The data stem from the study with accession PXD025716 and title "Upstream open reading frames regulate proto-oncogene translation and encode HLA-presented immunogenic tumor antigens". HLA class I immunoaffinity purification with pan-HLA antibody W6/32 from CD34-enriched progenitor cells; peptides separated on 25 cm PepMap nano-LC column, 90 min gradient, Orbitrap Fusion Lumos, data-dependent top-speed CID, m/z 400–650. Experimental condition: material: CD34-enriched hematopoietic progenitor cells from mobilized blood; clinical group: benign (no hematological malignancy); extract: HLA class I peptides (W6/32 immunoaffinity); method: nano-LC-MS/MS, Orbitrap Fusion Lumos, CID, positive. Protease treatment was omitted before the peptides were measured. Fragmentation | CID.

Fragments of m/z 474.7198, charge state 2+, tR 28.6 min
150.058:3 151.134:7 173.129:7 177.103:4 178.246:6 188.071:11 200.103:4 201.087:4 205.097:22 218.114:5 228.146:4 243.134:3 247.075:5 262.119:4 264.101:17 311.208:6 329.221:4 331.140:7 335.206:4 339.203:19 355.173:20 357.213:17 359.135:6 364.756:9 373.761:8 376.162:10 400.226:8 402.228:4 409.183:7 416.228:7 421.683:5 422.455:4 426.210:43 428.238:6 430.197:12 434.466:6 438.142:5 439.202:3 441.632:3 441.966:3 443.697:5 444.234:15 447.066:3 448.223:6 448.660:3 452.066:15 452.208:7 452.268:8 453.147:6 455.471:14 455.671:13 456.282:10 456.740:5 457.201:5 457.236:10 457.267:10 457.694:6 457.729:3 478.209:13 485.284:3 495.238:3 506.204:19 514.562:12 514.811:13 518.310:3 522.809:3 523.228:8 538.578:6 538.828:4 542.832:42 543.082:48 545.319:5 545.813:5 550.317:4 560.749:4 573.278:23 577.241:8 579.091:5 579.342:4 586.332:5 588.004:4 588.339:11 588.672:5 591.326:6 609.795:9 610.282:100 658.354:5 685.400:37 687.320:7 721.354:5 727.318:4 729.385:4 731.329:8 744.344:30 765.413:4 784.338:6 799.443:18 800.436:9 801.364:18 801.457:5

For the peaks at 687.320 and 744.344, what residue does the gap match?
Delta = 57.024; match: glycine (G) (residue mass 57.021).

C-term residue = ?
That is alanine (A).

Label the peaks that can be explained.
y2 +QA (218.11); y3 +H (355.17); y4 +A (426.21); y5 +F (573.28); y6 +N (687.32); y7 +G (744.34); y8 +G (801.36); b2 +FG (205.10); b3 +G (262.12); b4 +N (376.16); b5 +F (523.23); b7 +AH (731.33); b8^2 +Q (430.20); y2-H2O (200.10); y2-NH3 (201.09); y4-NH3 (409.18); y7-NH3 (727.32); y8-NH3 (784.34); b4-NH3 (359.14); b5-NH3 (506.20); b6-NH3 (577.24); b8-NH3^2 (421.68); a2 (177.10); a5 (495.24)

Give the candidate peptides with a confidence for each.
FGGNFAHQA, 0.99

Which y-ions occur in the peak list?
y2, y3, y4, y5, y6, y7 and y8.

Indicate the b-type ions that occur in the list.
b2, b3, b4, b5, b7 and b8.

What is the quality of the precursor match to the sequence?
Taking 474.7198 as the calculated m/z, the error equals +0.1 ppm.